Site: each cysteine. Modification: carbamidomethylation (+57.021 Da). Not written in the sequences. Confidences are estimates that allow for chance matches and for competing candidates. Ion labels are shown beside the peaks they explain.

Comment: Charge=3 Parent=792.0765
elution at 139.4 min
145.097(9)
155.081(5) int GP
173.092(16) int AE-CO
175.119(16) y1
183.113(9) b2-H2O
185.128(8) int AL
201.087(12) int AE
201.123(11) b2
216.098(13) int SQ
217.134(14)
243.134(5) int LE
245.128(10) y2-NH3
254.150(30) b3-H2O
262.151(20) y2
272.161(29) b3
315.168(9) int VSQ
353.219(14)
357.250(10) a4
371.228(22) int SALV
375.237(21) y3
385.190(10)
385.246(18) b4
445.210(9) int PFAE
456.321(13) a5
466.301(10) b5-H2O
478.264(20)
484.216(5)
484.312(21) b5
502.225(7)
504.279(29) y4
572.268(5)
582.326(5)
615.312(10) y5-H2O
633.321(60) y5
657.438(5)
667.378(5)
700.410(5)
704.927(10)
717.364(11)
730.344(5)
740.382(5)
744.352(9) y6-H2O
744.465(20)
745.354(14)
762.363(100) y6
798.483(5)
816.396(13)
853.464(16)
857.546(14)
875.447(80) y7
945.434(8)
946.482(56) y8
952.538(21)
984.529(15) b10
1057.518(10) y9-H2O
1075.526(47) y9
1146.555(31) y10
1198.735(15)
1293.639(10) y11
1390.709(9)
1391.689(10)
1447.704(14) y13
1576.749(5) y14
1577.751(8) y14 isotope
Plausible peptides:
* LSALVSQVEGPFAEALEEELSR [secure, 99%]
Error: +0.5 ppm; Explained intensity: 74%; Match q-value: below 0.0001; Protein's organism: Bdellovibrio bacteriovorus; Precursor neutral mass: 2373.208 Da; Stretches of unproven order: L1-S2, S6-V8

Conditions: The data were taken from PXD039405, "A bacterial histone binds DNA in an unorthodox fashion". Experimental condition: organism: Bdellovibrio bacteriovorus; material: cells; extract: whole cell extract; method: Q Exactive, HCD, 120 min gradient. The proteins underwent trypsin digestion. Fragmented using HCD.